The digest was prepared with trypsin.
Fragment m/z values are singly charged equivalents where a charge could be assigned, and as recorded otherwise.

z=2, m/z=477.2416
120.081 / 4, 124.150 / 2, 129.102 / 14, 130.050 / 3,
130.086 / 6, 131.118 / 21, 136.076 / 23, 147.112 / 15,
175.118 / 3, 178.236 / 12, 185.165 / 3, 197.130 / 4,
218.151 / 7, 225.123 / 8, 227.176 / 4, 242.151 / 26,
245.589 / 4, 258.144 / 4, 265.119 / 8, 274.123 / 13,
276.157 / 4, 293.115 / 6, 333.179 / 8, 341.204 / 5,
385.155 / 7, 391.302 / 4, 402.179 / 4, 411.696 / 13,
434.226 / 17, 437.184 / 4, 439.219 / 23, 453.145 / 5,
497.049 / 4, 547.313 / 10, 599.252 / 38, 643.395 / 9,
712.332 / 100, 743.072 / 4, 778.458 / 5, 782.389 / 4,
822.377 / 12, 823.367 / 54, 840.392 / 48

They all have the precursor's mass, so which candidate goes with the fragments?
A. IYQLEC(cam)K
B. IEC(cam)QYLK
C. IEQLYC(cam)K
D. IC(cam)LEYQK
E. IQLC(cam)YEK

E.

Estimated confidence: confident
What each peak is:
129.102	y1-H2O
130.086	y1-NH3
136.076	Y immonium
147.112	y1
225.123	b2-NH3
242.151	b2
258.144	y2-H2O
265.119	int. YE-CO
274.123	int. LC(cam)
276.157	y2
293.115	int. YE
402.179	int. QLC(cam)
411.696	y6-H2O 2+
437.184	int. LC(cam)Y
439.219	y3
453.145	int. C(cam)YE
599.252	y4
712.332	y5
822.377	y6-H2O
823.367	y6-NH3
840.392	y6